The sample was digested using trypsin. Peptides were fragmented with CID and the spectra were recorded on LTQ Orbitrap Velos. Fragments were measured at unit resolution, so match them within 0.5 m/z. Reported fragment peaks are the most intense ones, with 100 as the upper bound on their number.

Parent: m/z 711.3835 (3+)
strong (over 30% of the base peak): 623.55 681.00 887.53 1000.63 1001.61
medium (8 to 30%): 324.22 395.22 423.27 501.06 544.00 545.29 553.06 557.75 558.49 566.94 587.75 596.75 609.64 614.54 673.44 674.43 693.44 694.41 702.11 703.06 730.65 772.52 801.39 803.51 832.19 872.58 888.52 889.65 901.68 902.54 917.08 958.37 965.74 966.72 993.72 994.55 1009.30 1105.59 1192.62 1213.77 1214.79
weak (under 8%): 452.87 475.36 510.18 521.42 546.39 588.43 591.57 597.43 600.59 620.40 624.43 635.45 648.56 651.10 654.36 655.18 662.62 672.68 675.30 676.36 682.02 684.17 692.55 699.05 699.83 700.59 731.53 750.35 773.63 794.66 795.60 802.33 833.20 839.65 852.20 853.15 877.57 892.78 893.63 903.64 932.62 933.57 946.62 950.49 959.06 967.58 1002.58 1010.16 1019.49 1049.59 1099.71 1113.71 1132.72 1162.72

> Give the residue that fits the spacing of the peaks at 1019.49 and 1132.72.
The gap equals 113.23 and corresponds to leucine or isoleucine (L/I), which has a residue mass of 113.08.

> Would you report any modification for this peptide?
No, there is none to report.

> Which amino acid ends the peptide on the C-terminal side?
It is lysine (K).

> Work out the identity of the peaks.
- y5+, 545.29
- y6+, 673.44
- y7+, 772.52
- y8+, 887.53
- y9+, 1000.63
- y9++, 501.06
- y10+, 1113.71
- y13++, 703.06
- y16++, 877.57
- b8+, 932.62
- b9+, 1019.49
- b10+, 1132.72
- b10++, 566.94
- b11++, 623.55
- b12++, 681.00
- b13++, 730.65
- b16++, 901.68
- b17++, 958.37
- b18++, 993.72
- b11-H2O++, 614.54
- y10++ or b10-H2O++, 557.75
- y7+ iso1, 773.63
- y8+ iso1, 888.52
- b8+ iso1, 933.57
- y9+ iso1, 1001.61

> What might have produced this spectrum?
HKLEGYGFSILDVQDVLAK
Confidence: confident, 99%

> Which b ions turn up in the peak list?
b8, b9, b10, b11, b12, b13, b16, b17 and b18.

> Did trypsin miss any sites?
1 missed: after K2.